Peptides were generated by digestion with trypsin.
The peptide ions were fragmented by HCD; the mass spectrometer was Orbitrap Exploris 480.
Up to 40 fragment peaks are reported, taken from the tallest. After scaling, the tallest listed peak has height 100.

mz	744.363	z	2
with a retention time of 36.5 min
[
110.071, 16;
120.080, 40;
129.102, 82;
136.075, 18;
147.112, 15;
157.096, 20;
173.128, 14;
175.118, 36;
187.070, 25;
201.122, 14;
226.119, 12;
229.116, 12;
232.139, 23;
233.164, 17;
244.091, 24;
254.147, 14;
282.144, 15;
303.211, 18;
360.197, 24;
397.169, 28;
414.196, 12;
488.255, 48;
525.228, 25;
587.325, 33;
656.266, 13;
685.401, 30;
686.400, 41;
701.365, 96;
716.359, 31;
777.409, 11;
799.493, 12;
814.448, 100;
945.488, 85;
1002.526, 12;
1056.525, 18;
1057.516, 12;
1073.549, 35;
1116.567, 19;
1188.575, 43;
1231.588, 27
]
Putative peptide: EGLDQMLNVQQGR
Probability: 99%
Monoisotopic mass: 1486.7198 Da | Intensity explained: 61% | Bond coverage: 11 of 12 | Neutral mass: 1486.711 Da | Residues the ladder does not order: E1-G2
Fragment assignments: 175.118 y1 +R; 232.139 y2 +G; 360.197 y3 +Q; 488.255 y4 +Q; 587.325 y5 +V; 701.365 y6 +N; 814.448 y7 +L; 945.488 y8 +M; 1073.549 y9 +Q; 1188.575 y10 +D; 187.070 b2 +EG; 1056.525 y9-NH3; 282.144 b3-H2O; 397.169 b4-H2O; 525.228 b5-H2O; 656.266 b6-H2O; 201.122 internal LD-CO; 229.116 internal LD; 244.091 internal DQ; 414.196 internal GLDQ